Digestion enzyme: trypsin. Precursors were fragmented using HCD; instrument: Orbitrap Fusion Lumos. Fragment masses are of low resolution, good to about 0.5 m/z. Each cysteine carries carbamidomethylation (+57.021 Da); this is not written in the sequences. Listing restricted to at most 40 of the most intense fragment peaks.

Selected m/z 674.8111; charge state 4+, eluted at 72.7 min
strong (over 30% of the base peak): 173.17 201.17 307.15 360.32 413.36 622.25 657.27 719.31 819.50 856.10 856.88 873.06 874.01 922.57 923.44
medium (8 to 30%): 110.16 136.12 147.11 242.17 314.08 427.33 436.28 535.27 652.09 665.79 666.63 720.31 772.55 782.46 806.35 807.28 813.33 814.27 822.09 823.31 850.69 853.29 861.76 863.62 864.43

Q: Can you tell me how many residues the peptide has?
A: Residues: 22.

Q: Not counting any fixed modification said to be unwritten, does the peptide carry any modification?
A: No modification to report.

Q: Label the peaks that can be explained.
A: 110.16 is imm H, 136.12 is imm Y, 147.11 is y1, 242.17 is b2, 307.15 is y2, 360.32 is y6++, 427.33 is b7++, 436.28 is y3, 535.27 is y4, 622.25 is y5, 719.31 is y6, 720.31 is y6 isotope, 772.55 is b12++, 782.46 is y13-H2O++ or b6, 806.35 is y7, 822.09 is b13++, 853.29 is b7, 861.76 is y21+++, 873.06 is y14++, 922.57 is y15++

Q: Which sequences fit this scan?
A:
- IQCHNEAVYQYHVTFSPSVECK (99%)